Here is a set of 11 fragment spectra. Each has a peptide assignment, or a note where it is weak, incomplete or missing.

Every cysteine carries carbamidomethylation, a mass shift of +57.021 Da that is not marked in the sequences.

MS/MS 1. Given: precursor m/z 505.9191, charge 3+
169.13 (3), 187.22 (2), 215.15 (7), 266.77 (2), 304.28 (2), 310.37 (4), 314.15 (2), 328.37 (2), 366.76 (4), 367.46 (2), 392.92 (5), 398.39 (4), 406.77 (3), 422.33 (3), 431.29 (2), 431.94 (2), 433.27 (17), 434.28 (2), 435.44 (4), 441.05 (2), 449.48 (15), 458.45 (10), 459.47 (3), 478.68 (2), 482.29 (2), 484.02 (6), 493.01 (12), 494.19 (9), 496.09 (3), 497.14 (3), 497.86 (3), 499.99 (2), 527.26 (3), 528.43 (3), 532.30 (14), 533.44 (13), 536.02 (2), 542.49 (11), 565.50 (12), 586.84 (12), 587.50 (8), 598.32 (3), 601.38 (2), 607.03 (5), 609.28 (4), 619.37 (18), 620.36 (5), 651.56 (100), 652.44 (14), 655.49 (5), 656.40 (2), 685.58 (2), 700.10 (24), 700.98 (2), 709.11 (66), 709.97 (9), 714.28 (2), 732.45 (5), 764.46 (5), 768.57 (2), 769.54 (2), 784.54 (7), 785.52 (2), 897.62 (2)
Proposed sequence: no confident match

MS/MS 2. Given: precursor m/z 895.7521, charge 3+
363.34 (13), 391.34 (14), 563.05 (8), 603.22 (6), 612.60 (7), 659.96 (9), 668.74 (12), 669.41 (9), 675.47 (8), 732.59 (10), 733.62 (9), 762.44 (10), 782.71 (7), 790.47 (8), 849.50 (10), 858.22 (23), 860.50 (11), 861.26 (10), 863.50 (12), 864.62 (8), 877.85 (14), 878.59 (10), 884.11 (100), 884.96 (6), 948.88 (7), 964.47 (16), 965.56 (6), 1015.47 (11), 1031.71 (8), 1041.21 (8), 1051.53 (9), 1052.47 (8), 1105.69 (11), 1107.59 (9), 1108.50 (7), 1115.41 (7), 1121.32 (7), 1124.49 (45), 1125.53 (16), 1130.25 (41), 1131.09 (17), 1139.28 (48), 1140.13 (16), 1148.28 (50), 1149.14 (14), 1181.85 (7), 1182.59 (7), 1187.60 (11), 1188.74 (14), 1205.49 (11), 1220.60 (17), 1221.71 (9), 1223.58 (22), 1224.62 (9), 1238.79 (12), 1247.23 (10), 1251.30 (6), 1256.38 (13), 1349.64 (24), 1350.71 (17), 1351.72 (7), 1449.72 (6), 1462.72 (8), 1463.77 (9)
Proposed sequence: YAGVPVDFEELEINGSTTDEETLR at M+1 (prob. 90%)
PTMs: none; Elemental formula: C116H178N28O45; Calculated monoisotopic mass: 2683.2501 Da; Intensity explained: 22%; Order not fixed by the main ion series: Y1-V4, P5-F8, N14-G15, D19-R24
Peak annotations: 391.34 b4 | 668.74 y12++ | 675.47 b12++ | 762.44 y6 | 849.50 b8 | 863.50 y7 | 964.47 y8 | 965.56 y8 isotope | 1051.53 y9 | 1107.59 b10 | 1205.49 y11-NH3 | 1220.60 b11 | 1221.71 b11 isotope | 1349.64 b12 | 1350.71 b12 isotope | 1462.72 b13 | 1463.77 b13 isotope

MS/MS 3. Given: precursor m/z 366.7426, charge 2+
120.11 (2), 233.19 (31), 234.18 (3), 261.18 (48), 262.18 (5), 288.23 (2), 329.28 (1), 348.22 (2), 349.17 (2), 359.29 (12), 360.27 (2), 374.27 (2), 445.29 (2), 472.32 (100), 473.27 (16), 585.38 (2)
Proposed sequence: unassigned

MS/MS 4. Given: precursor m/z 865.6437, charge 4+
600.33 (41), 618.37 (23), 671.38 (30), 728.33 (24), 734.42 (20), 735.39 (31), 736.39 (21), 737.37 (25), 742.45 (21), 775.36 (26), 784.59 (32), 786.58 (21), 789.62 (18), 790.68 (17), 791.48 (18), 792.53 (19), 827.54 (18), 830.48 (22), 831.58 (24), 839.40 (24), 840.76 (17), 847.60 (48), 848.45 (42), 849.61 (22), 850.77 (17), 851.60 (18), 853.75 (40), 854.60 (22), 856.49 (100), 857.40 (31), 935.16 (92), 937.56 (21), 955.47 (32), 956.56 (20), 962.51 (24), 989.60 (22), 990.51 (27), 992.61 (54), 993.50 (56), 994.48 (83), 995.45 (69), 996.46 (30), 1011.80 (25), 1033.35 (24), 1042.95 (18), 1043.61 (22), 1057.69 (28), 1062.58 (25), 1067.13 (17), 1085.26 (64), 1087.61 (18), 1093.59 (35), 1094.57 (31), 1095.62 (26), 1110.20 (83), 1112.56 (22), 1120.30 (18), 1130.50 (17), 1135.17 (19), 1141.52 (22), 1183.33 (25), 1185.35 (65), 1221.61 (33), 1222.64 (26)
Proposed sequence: unknown

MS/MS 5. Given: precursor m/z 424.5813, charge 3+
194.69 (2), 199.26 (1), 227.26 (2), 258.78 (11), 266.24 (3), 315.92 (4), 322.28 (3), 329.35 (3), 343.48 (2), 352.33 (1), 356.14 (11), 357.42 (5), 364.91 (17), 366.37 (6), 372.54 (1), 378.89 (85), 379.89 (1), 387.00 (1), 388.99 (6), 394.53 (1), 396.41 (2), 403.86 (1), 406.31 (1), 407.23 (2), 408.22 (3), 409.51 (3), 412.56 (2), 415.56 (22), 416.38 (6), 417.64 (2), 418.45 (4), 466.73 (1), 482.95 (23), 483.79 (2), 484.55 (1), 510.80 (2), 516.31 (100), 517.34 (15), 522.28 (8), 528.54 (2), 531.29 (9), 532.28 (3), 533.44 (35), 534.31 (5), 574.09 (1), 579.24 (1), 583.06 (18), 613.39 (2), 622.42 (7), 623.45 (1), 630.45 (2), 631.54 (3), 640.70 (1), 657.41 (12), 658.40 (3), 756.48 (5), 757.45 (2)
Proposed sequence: unknown

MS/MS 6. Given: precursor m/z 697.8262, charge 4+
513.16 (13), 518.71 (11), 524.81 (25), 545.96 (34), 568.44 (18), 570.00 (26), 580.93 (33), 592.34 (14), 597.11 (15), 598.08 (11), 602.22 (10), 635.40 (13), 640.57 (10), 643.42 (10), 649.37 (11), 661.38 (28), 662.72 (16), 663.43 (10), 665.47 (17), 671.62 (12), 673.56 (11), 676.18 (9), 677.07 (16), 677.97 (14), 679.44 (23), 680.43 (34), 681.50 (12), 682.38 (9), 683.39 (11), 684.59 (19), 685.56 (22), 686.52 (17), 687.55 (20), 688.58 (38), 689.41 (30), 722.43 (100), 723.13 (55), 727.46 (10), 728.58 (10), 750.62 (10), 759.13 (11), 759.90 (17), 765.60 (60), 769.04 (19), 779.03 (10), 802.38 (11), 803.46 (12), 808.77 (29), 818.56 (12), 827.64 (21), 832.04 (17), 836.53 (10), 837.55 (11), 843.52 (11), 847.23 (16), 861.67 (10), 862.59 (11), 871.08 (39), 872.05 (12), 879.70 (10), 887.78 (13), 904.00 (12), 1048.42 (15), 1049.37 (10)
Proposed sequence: no peptide assigned

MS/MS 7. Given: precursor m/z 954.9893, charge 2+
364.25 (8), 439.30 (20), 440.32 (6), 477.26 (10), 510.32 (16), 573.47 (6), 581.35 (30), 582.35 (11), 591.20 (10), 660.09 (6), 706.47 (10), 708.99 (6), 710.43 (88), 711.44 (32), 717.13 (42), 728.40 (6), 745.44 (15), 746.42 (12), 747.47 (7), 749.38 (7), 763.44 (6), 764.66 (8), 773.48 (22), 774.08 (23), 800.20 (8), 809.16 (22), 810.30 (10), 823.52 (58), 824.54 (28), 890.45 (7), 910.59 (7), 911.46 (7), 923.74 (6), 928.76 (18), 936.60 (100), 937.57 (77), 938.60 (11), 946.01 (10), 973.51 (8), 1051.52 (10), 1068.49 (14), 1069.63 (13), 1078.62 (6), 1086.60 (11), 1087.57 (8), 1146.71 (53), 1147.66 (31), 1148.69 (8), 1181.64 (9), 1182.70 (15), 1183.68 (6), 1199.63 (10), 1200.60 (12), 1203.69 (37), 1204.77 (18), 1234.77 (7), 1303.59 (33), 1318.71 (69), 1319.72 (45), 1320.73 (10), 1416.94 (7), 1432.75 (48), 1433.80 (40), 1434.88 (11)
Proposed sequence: no reliable match

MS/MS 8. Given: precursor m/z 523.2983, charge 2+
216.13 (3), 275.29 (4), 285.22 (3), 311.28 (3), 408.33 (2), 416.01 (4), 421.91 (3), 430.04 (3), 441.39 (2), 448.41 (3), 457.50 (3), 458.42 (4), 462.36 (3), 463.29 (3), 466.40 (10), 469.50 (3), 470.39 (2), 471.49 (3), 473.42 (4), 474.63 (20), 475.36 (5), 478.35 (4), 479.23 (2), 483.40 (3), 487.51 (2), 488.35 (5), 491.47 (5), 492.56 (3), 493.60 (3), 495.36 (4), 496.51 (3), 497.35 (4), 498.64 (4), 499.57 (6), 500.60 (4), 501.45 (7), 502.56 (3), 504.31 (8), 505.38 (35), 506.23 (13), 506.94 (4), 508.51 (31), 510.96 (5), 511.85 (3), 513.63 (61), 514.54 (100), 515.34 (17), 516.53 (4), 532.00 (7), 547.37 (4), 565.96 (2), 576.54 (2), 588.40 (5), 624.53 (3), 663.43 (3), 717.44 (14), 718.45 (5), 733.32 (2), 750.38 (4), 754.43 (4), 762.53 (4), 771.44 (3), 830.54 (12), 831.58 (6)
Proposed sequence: NTIELAEKK (prob. 85%)
PTMs: none; Elemental formula: C45H80N12O16; Calculated monoisotopic mass: 1044.5815 Da; Intensity explained: 34%; Order not fixed by the main ion series: A6-E7
Peak annotations: 216.13 b2 | 275.29 y2 | 311.28 b3-H2O | 466.40 y8++ | 475.36 y4 | 514.54 prec-H2O++ | 588.40 y5 | 717.44 y6 | 718.45 y6 isotope | 754.43 b7-NH3 | 771.44 b7 | 830.54 y7 | 831.58 y7 isotope

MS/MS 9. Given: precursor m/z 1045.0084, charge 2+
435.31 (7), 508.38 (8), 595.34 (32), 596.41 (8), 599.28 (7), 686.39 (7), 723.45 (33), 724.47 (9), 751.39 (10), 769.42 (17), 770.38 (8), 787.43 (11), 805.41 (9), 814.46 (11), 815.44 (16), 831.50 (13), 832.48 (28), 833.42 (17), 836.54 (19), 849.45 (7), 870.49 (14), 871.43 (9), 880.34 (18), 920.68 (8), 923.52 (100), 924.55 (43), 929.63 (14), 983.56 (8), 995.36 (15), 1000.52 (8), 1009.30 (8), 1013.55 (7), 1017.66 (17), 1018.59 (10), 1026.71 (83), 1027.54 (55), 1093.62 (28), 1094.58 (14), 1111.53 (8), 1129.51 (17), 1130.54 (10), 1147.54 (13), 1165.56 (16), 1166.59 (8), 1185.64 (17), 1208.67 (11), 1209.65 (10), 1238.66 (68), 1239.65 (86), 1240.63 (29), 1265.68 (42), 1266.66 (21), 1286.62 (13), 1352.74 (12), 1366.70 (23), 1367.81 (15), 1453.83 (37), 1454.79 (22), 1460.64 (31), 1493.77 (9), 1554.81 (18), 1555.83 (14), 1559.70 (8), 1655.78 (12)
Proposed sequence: no reliable match

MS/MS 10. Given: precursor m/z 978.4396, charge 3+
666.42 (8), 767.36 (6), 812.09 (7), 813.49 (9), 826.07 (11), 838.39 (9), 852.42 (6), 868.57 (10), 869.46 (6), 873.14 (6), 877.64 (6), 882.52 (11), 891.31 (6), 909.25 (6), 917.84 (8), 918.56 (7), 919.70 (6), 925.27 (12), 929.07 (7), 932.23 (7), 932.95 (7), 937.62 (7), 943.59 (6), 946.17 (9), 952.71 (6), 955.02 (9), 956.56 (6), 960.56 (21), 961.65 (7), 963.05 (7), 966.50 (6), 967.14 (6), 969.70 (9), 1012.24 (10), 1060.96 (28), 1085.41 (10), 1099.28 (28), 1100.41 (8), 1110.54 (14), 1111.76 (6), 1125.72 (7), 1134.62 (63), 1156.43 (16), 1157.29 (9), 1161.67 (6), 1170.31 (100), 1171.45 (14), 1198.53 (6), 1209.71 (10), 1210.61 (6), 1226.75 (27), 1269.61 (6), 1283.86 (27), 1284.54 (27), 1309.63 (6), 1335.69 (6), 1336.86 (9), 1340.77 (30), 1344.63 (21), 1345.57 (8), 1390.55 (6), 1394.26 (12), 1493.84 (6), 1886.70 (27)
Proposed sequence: none found

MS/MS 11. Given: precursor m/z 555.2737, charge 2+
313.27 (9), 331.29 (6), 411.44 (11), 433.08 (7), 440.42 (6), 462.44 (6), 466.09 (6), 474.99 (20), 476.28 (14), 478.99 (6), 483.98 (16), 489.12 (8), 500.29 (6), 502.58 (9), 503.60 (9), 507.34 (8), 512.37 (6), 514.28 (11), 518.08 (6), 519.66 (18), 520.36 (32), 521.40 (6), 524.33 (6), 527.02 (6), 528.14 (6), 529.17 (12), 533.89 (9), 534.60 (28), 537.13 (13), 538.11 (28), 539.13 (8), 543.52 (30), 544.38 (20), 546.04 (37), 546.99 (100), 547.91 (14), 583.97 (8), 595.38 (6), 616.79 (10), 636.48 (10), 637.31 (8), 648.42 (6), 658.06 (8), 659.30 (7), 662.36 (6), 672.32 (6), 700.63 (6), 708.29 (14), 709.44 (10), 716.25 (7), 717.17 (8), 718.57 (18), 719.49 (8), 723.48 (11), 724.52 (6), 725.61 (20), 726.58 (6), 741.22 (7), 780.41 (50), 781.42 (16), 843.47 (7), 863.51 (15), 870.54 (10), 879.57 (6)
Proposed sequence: no peptide assigned

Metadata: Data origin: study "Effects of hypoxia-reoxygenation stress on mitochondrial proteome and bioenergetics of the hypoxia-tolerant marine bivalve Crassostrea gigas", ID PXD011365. Sampled organism(s): Magallana gigas. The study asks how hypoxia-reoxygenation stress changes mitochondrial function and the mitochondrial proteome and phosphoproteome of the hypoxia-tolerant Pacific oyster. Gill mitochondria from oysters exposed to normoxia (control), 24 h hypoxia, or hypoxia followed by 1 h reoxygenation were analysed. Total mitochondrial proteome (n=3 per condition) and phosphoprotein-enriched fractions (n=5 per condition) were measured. Digestion of the proteins employed trypsin. The fragment scans are low resolution (about ±0.5 m/z).